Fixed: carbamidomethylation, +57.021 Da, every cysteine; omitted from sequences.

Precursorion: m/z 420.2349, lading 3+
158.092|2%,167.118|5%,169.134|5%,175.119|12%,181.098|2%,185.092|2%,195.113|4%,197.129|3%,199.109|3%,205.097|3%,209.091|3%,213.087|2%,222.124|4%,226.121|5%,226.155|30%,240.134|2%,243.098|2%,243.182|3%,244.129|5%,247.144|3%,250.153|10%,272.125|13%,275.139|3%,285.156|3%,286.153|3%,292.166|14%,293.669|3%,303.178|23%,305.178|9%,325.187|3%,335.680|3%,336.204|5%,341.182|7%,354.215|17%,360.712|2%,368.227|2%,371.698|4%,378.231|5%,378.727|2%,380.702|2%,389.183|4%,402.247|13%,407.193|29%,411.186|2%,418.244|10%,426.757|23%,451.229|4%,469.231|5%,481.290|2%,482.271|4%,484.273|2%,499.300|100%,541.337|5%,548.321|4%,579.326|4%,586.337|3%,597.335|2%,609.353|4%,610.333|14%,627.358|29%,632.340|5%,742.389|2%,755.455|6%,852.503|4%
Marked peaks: y1+ at 175.12, y3+ at 303.18, y4+ at 402.25, y5+ at 499.30, y5++ at 250.15, y6+ at 627.36, y7+ at 755.46, y7++ at 378.23, y8+ at 852.50, y8++ at 426.76, y9++ at 484.27, y10++ at 548.32, b2+ at 292.17, b3+ at 407.19, b5+ at 632.34, b6++ at 380.70, y1-NH3+ at 158.09, y3-NH3+ at 286.15, y5-NH3+ at 482.27, y6-NH3+ at 610.33, y8-NH3++ at 418.24, b2-NH3+ at 275.14, b3-H2O+ at 389.18, b6-H2O+ at 742.39, b6-H2O++ at 371.70, PV-CO internal at 169.13, DP-CO internal at 185.09, PV internal at 197.13, DP internal at 213.09, QP internal at 226.12, PK internal at 226.16, KD internal at 244.13, QPV internal at 325.19, KDP internal at 341.18, PKQ internal at 354.22
Peptide: YKDPKQPVGAR
Estimated confidence: 0.99
Not ruled out: none in contention
Modifications: none; Calculated mass: 1257.6830 Da; Backbone bonds with an ion: 9 of 10; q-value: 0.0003; Order not fixed by the main ion series: G9-A10

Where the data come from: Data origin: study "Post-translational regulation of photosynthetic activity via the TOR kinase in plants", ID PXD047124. This sample is of Nicotiana benthamiana origin. Conditions of this sample: material: leaf; treatment: vehicle (DMSO). Proteins were proteolysed with trypsin. The instrument was Q Exactive, and the fragmentation method was HCD.